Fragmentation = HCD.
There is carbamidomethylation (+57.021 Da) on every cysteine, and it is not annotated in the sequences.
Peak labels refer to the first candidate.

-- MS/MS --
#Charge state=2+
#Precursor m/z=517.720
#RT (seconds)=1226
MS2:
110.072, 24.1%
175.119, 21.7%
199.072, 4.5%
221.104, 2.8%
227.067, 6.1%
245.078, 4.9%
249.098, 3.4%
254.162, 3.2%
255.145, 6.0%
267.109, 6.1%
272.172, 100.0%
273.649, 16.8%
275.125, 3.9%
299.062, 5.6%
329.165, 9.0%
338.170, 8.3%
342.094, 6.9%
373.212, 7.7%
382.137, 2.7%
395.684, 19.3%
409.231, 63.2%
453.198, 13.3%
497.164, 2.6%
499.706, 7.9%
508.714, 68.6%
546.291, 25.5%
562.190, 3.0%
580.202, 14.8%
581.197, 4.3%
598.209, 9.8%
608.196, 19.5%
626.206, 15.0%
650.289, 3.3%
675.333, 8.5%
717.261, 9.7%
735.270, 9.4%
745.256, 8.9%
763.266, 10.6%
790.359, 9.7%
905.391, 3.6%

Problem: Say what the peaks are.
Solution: 175.119 -> y1, 272.172 -> y2, 409.231 -> y3, 546.291 -> y4, 273.649 -> y4²⁺, 675.333 -> y5, 338.170 -> y5²⁺, 790.359 -> y6, 395.684 -> y6²⁺, 905.391 -> y7, 453.198 -> y7²⁺, 245.078 -> b2, 626.206 -> b5, 763.266 -> b6, 382.137 -> b6²⁺, 254.162 -> y2-H2O, 255.145 -> y2-NH3, 329.165 -> y5-H2O²⁺, 227.067 -> b2-H2O, 342.094 -> b3-H2O, 608.196 -> b5-H2O, 745.256 -> b6-H2O, 598.209 -> a5, 735.270 -> a6, 508.714 -> precursor-H2O²⁺, 249.098 -> int. EH-H2O, 267.109 -> int. EH, 275.125 -> int. HH, 497.164 -> int. DDEH, 110.072 -> immonium H

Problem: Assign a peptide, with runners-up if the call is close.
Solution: EDDEHHPR (very high, 99%)